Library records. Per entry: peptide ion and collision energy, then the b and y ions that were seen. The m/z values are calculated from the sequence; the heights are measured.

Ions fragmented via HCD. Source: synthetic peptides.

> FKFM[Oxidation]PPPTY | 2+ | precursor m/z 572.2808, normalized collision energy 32
mz:182.0812 int:82 <y1>
mz:276.1707 int:29 <b2>
mz:283.1288 int:19 <y2>
mz:285.6409 int:6 <b4^2+>
mz:334.1673 int:20 <b5^2+>
mz:380.1816 int:40 <y3>
mz:382.6936 int:49 <b6^2+>
mz:431.2200 int:9 <b7^2+>
mz:477.2344 int:69 <y4>
mz:481.7439 int:7 <b8^2+>
mz:570.2745 int:57 <b4>
mz:574.2871 int:100 <y5>
mz:667.3272 int:43 <b5>
mz:764.3800 int:23 <b6>
mz:861.4327 int:2 <b7>
mz:962.4804 int:26 <b8>
mz:996.4859 int:4 <y8>

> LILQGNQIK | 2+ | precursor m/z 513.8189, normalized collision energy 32
mz:147.1128 int:6 <y1>
mz:227.1754 int:51 <b2>
mz:260.1969 int:4 <y2>
mz:340.2595 int:4 <b3>
mz:344.1928 int:3 <y6^2+>
mz:388.2554 int:3 <y3>
mz:400.7349 int:10 <y7^2+>
mz:502.2984 int:3 <y4>
mz:559.3198 int:45 <y5>
mz:687.3784 int:32 <y6>
mz:800.4625 int:100 <y7>
mz:913.5466 int:7 <y8>

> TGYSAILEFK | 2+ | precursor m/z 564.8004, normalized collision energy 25
mz:147.1128 int:7 <y1>
mz:159.0764 int:29 <b2>
mz:294.1812 int:24 <y2>
mz:322.1397 int:28 <b3>
mz:409.1718 int:18 <b4>
mz:423.2238 int:13 <y3>
mz:480.2089 int:12 <b5>
mz:485.7658 int:30 <y8^2+>
mz:514.2766 int:3 <y9^2+>
mz:536.3079 int:31 <y4>
mz:593.2930 int:8 <b6>
mz:649.3920 int:51 <y5>
mz:706.3770 int:2 <b7>
mz:720.4291 int:50 <y6>
mz:807.4611 int:100 <y7>
mz:835.4196 int:5 <b8>
mz:970.5244 int:42 <y8>
mz:982.4880 int:2 <b9>
mz:1027.5459 int:18 <y9>

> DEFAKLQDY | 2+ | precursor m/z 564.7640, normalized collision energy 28
mz:182.0812 int:37 <y1>
mz:245.0768 int:100 <b2>
mz:297.1081 int:34 <y2>
mz:392.1452 int:21 <b3>
mz:425.1667 int:6 <y3>
mz:442.7292 int:8 <y7^2+>
mz:463.1823 int:10 <b4>
mz:474.2271 int:1 <b8^2+>
mz:538.2507 int:7 <y4>
mz:591.2773 int:4 <b5>
mz:666.3457 int:33 <y5>
mz:704.3614 int:16 <b6>
mz:737.3828 int:61 <y6>
mz:832.4199 int:18 <b7>
mz:884.4512 int:86 <y7>
mz:947.4469 int:22 <b8>

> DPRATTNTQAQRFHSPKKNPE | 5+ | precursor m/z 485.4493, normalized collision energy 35
mz:148.0604 int:14 <y1>
mz:213.0870 int:5 <b2>
mz:245.1132 int:100 <y2>
mz:271.1401 int:7 <b5^2+>
mz:308.1767 int:2 <y5^2+>
mz:321.6639 int:2 <b6^2+>
mz:356.7030 int:19 <y6^2+>
mz:359.1561 int:10 <y3>
mz:369.1881 int:11 <b3>
mz:400.2191 int:17 <y7^2+>
mz:440.2252 int:18 <b4>
mz:456.5775 int:3 <y11^3+>
mz:468.7485 int:3 <y8^2+>
mz:480.2565 int:20 <y12^3+>
mz:487.2511 int:11 <y4>
mz:522.9427 int:21 <y13^3+>
mz:541.2729 int:22 <b5>
mz:542.2827 int:6 <y9^2+>
mz:556.6252 int:31 <y14^3+>
mz:571.2802 int:4 <b15^3+>
mz:594.6396 int:25 <y15^3+>
mz:615.3461 int:5 <y5>
mz:620.3333 int:4 <y10^2+>
mz:628.3221 int:11 <y16^3+>
mz:642.3206 int:11 <b6>
mz:684.3625 int:7 <y11^2+>
mz:712.3988 int:33 <y6>
mz:719.8811 int:23 <y12^2+>
mz:783.9104 int:7 <y13^2+>
mz:799.4308 int:9 <y7>
mz:834.4343 int:5 <y14^2+>

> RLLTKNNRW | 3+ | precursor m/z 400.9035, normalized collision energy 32
mz:205.0972 int:13 <y1>
mz:270.1924 int:32 <b2>
mz:361.1983 int:8 <y2>
mz:383.2765 int:39 <b3>
mz:475.2412 int:34 <y3>
mz:484.3242 int:23 <b4>
mz:498.8067 int:5 <b8^2+>
mz:589.2841 int:100 <y4>
mz:612.4191 int:10 <b5>
mz:717.3791 int:23 <y5>
mz:818.4268 int:7 <y6>

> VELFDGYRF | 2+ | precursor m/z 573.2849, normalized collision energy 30
mz:229.1183 int:100 <b2>
mz:322.1874 int:2 <y2>
mz:342.2024 int:18 <b3>
mz:402.6874 int:2 <y6^2+>
mz:459.2294 int:1 <y7^2+>
mz:485.2507 int:3 <y3>
mz:542.2722 int:38 <y4>
mz:657.2991 int:52 <y5>
mz:804.3675 int:70 <y6>
mz:917.4516 int:92 <y7>
mz:1046.4941 int:17 <y8>

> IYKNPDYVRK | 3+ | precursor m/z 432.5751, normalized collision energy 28
mz:147.1128 int:10 <y1>
mz:277.1547 int:4 <b2>
mz:283.1765 int:10 <y4^2+>
mz:303.2139 int:3 <y2>
mz:366.1898 int:3 <b6^2+>
mz:389.2163 int:12 <y6^2+>
mz:402.2823 int:9 <y3>
mz:446.2378 int:17 <y7^2+>
mz:510.2853 int:50 <y8^2+>
mz:519.2925 int:6 <b4>
mz:565.3456 int:29 <y4>
mz:591.8170 int:100 <y9^2+>
mz:680.3726 int:8 <y5>
mz:731.3723 int:3 <b6>
mz:777.4254 int:80 <y6>
mz:891.4683 int:62 <y7>

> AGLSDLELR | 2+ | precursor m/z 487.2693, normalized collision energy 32
mz:129.0659 int:5 <b2>
mz:175.1190 int:7 <y1>
mz:242.1499 int:6 <b3>
mz:288.2030 int:17 <y2>
mz:329.1819 int:2 <b4>
mz:417.2456 int:10 <y3>
mz:530.3297 int:27 <y4>
mz:645.3566 int:32 <y5>
mz:732.3887 int:100 <y6>
mz:845.4727 int:8 <y7>
mz:902.4942 int:11 <y8>

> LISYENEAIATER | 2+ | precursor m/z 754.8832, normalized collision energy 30
mz:175.1190 int:14 <y1>
mz:227.1754 int:62 <b2>
mz:304.1616 int:7 <y2>
mz:314.2074 int:26 <b3>
mz:405.2092 int:18 <y3>
mz:476.2463 int:51 <y4>
mz:589.3304 int:26 <y5>
mz:598.2831 int:2 <y10^2+>
mz:606.3134 int:2 <b5>
mz:660.3675 int:42 <y6>
mz:698.3412 int:1 <y12^2+>
mz:789.4101 int:18 <y7>
mz:849.3989 int:1 <b7>
mz:903.4531 int:46 <y8>
mz:920.4360 int:1 <b8>
mz:1032.4956 int:39 <y9>
mz:1195.5590 int:24 <y10>
mz:1282.5909 int:100 <y11>
mz:1395.6750 int:2 <y12>

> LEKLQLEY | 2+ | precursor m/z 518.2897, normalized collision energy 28
mz:182.0812 int:100 <y1>
mz:243.1339 int:40 <b2>
mz:306.6894 int:2 <b5^2+>
mz:311.1237 int:8 <y2>
mz:363.2314 int:8 <b6^2+>
mz:371.2289 int:4 <b3>
mz:424.2078 int:5 <y3>
mz:427.7527 int:15 <b7^2+>
mz:484.3130 int:8 <b4>
mz:612.3715 int:35 <b5>
mz:665.3505 int:1 <y5>
mz:725.4556 int:22 <b6>
mz:793.4454 int:27 <y6>
mz:854.4982 int:24 <b7>
mz:922.4880 int:13 <y7>

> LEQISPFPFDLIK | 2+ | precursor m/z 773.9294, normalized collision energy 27
mz:147.1128 int:6 <y1>
mz:243.1339 int:22 <b2>
mz:260.1969 int:3 <y2>
mz:371.1925 int:91 <b3>
mz:373.2809 int:3 <y3>
mz:484.2766 int:16 <b4>
mz:488.3079 int:3 <y4>
mz:488.7787 int:9 <y8^2+>
mz:532.2947 int:6 <y9^2+>
mz:571.3086 int:16 <b5>
mz:635.3763 int:2 <y5>
mz:652.8661 int:5 <y11^2+>
mz:732.4291 int:31 <y6>
mz:815.4298 int:2 <b7>
mz:879.4974 int:6 <y7>
mz:976.5502 int:100 <y8>
mz:1063.5823 int:99 <y9>
mz:1174.5779 int:1 <b10>
mz:1176.6664 int:30 <y10>
mz:1304.7249 int:5 <y11>

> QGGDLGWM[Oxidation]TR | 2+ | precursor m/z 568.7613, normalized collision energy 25
mz:175.1190 int:7 <y1>
mz:186.0873 int:5 <b2>
mz:243.1088 int:2 <b3>
mz:276.1666 int:11 <y2>
mz:358.1357 int:6 <b4>
mz:390.1971 int:10 <y6^2+>
mz:423.2020 int:25 <y3>
mz:471.2198 int:4 <b5>
mz:476.2213 int:2 <y8^2+>
mz:609.2814 int:28 <y4>
mz:666.3028 int:100 <y5>
mz:779.3868 int:20 <y6>
mz:894.4138 int:5 <y7>
mz:951.4353 int:11 <y8>
mz:1008.4567 int:10 <y9>

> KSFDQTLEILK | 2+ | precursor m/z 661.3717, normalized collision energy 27
mz:147.1128 int:60 <y1>
mz:216.1343 int:17 <b2>
mz:260.1969 int:59 <y2>
mz:363.2027 int:6 <b3>
mz:373.2809 int:25 <y3>
mz:410.7136 int:2 <b7^2+>
mz:475.2349 int:14 <b8^2+>
mz:478.2296 int:41 <b4>
mz:502.3235 int:14 <y4>
mz:531.7769 int:5 <b9^2+>
mz:606.2882 int:6 <b5>
mz:615.4076 int:7 <y5>
mz:707.3359 int:6 <b6>
mz:716.4553 int:19 <y6>
mz:820.4199 int:11 <b7>
mz:844.5139 int:40 <y7>
mz:949.4625 int:52 <b8>
mz:959.5408 int:22 <y8>
mz:1062.5466 int:63 <b9>
mz:1106.6093 int:42 <y9>
mz:1175.6306 int:43 <b10>
mz:1193.6412 int:100 <y10>